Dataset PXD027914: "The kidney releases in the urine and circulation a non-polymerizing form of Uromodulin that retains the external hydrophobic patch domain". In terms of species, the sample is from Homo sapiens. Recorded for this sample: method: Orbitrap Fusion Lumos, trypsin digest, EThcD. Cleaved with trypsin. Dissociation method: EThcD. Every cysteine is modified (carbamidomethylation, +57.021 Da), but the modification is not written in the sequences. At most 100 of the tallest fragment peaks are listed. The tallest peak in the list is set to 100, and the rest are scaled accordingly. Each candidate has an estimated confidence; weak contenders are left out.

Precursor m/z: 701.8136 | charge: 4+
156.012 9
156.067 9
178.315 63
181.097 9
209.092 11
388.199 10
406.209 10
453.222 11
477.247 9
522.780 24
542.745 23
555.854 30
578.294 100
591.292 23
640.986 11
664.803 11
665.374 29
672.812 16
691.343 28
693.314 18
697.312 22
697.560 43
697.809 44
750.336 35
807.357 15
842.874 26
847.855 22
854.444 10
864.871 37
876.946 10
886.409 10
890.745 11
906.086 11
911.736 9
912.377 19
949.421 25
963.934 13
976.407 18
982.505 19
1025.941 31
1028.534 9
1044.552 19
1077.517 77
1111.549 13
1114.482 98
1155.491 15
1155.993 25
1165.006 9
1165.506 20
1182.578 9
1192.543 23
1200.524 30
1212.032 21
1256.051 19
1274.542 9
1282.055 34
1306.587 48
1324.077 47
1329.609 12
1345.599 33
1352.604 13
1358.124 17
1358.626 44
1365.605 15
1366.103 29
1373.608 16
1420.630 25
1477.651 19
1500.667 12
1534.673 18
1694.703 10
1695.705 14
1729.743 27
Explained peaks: b2-NH3 at 209.092 | c3 at 406.209 | c4 at 477.247 | c5 at 578.294 | z11(2+) at 664.803 | y11(2+) at 672.812 | z12(2+) at 693.314 | prec-H2O(4+) at 697.312 | prec-NH3(4+) at 697.560 | prec-NH3(4+) 13C at 697.809 | z13(2+) at 750.336 | z14(2+) at 807.357 | c15(2+) at 847.855 | z7 at 854.444 | z15(2+) at 864.871 | c16(2+) at 912.377 | c8 at 949.421 | c17(2+) at 976.407 | z8 at 982.505 | c18(2+) at 1025.941 | c9 at 1077.517 | z9 at 1111.549 | z19(2+) at 1114.482 | c20(2+) at 1155.491 | c20(2+) 13C at 1155.993 | z20(2+) at 1165.006 | z20(2+) 13C at 1165.506 | c10 at 1192.543 | z21(2+) at 1200.524 | c21(2+) at 1212.032 | z22(2+) at 1282.055 | c11 at 1306.587 | c23(2+) at 1324.077 | z11+H at 1329.609 | c12 at 1420.630 | c13 at 1477.651 | z13+H at 1500.667 | c14 at 1534.673 | c15 at 1694.703 | c15 13C at 1695.705 | z15+H at 1729.743
What it could be:
  QPYATNPCKDNNGGCEQVCVLSHR	99%
Modifications: only the fixed ones
Error: +1.0 ppm
Source protein: Low-density lipoprotein receptor-related protein 2 (LRP2, P98164)
Protein's organism: Homo sapiens
Neutral mass: 2803.225 Da